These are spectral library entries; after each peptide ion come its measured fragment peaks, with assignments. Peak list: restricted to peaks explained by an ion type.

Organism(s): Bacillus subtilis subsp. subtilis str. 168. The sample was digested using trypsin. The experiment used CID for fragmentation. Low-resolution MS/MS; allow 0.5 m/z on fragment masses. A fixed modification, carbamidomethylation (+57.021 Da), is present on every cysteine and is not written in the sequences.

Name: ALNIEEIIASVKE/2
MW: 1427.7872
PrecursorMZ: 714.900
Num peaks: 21
276.15 35 y2
299.07 17 b3
384.26 22 a4
462.28 70 y4
533.35 100 y5
646.47 49 y6
670.38 48 b6
671.28 20 b6 M+1
706.05 54 parent-H2O++
783.40 62 b7
888.57 39 y8
896.42 77 b8
897.40 27 b8 M+1
967.55 94 b9
1017.68 90 y9
1036.64 20 b10-H2O
1054.61 31 b10
1130.69 26 y10
1153.63 36 b11
1244.82 33 y11
1281.86 18 b12
Match probability: 0.99